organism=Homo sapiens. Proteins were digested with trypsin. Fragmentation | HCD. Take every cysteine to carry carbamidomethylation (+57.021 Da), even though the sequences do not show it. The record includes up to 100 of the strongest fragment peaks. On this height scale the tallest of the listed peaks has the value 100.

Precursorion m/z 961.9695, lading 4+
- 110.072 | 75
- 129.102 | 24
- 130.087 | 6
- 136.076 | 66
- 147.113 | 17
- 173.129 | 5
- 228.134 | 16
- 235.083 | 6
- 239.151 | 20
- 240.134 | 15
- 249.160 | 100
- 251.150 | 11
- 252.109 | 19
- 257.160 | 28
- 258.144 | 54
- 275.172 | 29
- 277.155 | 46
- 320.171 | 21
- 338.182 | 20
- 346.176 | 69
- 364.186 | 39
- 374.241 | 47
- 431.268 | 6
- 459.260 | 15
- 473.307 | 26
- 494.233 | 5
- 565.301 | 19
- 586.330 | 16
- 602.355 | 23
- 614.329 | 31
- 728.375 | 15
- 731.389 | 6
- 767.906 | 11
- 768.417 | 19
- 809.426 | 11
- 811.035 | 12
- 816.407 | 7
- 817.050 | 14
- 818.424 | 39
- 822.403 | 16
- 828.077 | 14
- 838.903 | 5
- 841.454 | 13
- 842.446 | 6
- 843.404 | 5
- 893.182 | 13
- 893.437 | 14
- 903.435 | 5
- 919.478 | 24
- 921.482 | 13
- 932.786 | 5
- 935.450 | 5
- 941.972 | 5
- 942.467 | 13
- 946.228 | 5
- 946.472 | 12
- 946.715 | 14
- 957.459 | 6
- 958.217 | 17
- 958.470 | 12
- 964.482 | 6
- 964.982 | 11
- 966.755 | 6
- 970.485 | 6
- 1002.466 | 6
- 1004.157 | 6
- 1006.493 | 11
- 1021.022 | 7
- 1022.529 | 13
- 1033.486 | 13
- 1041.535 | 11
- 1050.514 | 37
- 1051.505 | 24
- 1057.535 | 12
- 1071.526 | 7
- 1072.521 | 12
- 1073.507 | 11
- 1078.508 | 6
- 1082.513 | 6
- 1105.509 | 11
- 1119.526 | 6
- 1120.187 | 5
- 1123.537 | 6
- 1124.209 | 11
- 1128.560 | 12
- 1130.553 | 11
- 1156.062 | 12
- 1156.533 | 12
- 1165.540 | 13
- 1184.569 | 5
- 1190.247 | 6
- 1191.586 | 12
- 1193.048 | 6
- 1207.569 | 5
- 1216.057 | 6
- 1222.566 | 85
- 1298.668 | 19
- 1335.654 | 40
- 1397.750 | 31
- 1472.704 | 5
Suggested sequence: YISIHNLEASLGVHTYELAM[+15.9949]NHLGDMTSEEVVQK (confidence 0.99)
Formula: C167H262N44O56S2 | Matched intensity: 71% | Bond coverage: 27 of 33 | Source protein: Cathepsin K (CTSK, P43235) | Protein positions: 56-89 | Organism: Homo sapiens | Order not shown by the fragments: Y1-I2, E8-A9, L11-G12, Y16-E17, A19-N21
Interpreted peaks: {"110.072": "immonium H", "129.102": "y1-H2O", "130.087": "y1-NH3", "136.076": "immonium Y", "147.113": "y1", "228.134": "int NL", "249.160": "a2", "251.150": "int IH", "252.109": "int HN", "257.160": "y2-H2O", "258.144": "y2-NH3", "275.172": "y2", "277.155": "b2", "320.171": "int SIH-H2O", "338.182": "int SIH", "346.176": "b3-H2O", "364.186": "b3", "374.241": "y3", "459.260": "b4-H2O", "473.307": "y4", "494.233": "int HNLE", "602.355": "y5", "614.329": "b5", "728.375": "b6", "731.389": "y6", "767.906": "b14 2+", "809.426": "b15-H2O 2+", "818.424": "y7", "841.454": "b7", "919.478": "y8", "935.450": "y25 3+", "957.459": "prec-H2O 4+", "964.482": "b17 2+", "964.982": "b17 2+ isotope", "1021.022": "b18 2+", "1033.486": "y9-NH3", "1041.535": "b9", "1050.514": "y9", "1073.507": "y19-CH4SO 2+", "1105.509": "y19 2+", "1123.537": "y30 3+", "1128.560": "b10", "1165.540": "y10", "1190.247": "y32 3+", "1216.057": "y21-NH3 2+", "1222.566": "y11", "1298.668": "b12", "1335.654": "y12", "1397.750": "b13", "1472.704": "y13"}